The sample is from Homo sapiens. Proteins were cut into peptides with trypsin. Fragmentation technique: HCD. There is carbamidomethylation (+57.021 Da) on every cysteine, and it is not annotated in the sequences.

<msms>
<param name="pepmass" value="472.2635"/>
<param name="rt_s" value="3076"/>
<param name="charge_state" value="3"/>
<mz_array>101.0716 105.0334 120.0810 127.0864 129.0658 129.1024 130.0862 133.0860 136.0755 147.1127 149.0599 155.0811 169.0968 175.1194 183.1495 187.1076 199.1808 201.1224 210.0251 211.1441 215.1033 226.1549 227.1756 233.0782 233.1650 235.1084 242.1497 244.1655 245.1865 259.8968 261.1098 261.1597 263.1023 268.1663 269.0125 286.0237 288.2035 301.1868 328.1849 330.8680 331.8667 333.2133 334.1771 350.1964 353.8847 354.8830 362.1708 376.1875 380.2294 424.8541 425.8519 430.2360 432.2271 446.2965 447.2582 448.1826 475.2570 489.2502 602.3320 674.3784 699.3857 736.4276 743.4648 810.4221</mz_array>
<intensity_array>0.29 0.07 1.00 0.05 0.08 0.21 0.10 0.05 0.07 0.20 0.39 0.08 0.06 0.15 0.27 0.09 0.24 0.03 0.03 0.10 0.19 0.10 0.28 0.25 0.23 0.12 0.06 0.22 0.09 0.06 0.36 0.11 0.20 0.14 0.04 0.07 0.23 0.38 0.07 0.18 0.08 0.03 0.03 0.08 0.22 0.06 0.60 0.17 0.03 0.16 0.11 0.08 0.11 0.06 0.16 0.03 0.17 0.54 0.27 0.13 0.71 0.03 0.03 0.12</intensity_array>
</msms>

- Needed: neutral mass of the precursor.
  1413.769 Da, which is the difference m/z − 1.00728 multiplied by 3.

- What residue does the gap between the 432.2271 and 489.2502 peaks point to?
  Gap 57.0231: glycine (G), residue mass 57.0215.

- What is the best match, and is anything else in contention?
  1. VDFILQPLGMGPK, probability 0.99

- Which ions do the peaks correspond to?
  imm. Q	101.0716
imm. F	120.0810
GP-CO internal	127.0864
y1-H2O	129.1024
y1-NH3	130.0862
y1	147.1127
GP internal	155.0811
PL-CO internal	183.1495
a2	187.1076
IL-CO internal	199.1808
PL internal	211.1441
b2	215.1033
y2-H2O	226.1549
IL internal	227.1756
FI-CO internal	233.1650
DF-CO internal	235.1084
LQ internal	242.1497
y2	244.1655
FI internal	261.1597
DF internal	263.1023
PLG internal	268.1663
y3	301.1868
a3	334.1771
y7^2+	350.1964
b3	362.1708
DFI internal	376.1875
y4	432.2271
a4	447.2582
b4	475.2570
y5	489.2502
y6	602.3320
y7	699.3857
y8-NH3	810.4221

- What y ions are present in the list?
  y1, y2, y3, y4, y5, y6 and y7.